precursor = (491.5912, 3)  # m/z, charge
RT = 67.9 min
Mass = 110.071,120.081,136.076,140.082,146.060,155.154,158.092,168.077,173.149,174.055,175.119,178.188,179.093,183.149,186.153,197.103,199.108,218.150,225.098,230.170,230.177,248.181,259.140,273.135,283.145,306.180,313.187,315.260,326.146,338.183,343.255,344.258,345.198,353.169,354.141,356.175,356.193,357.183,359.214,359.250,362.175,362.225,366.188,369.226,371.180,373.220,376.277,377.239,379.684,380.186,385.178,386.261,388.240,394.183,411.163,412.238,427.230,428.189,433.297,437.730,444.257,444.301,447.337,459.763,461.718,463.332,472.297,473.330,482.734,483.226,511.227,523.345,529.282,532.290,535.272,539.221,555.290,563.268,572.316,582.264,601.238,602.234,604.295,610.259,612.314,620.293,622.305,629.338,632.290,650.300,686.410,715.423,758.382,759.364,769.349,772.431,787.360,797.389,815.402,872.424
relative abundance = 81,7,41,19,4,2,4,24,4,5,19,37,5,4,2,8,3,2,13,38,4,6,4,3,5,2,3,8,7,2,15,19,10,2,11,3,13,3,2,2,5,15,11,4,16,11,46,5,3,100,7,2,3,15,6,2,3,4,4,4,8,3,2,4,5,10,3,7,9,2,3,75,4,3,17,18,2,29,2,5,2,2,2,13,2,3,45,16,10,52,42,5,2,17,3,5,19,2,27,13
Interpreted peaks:
376.28  y1 +K(+229.16)
523.35  y2 +F
686.41  y3 +Y
412.24  y4++ +H
345.20  b1 +(+229.16)-D
563.27  b2 +W(+31.99)
650.30  b3 +S
787.36  b4 +H
394.18  b4++
359.25  y1-NH3
632.29  b3-H2O
769.35  b4-H2O
385.18  b4-H2O++
535.27  a2
622.31  a3
759.36  a4
197.10  internal SH-CO
225.10  internal SH
110.07  Imm-H
120.08  Imm-F
136.08  Imm-Y
230.17  intact tag
Ranked matches:
#1 (+229.16)-DW(+31.99)SHYFK(+229.16), probability 90%
Mods: a TMT 6/10/11-plex tag on the N-terminus, dioxidation on W2 and a TMT 6/10/11-plex tag on K7; Elemental formula: C64[13C]8H99N13[15N]2O18; Error: +1.1 ppm; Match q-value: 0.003; From protein: Keratin, type I cytoskeletal 18 (KRT18, P05783); Position in protein: 125-131; Order not shown by the fragments: none

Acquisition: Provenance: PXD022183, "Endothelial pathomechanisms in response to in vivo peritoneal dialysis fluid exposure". Sample source (organism): Homo sapiens. The protease here was trypsin. Setup: Q Exactive, HCD.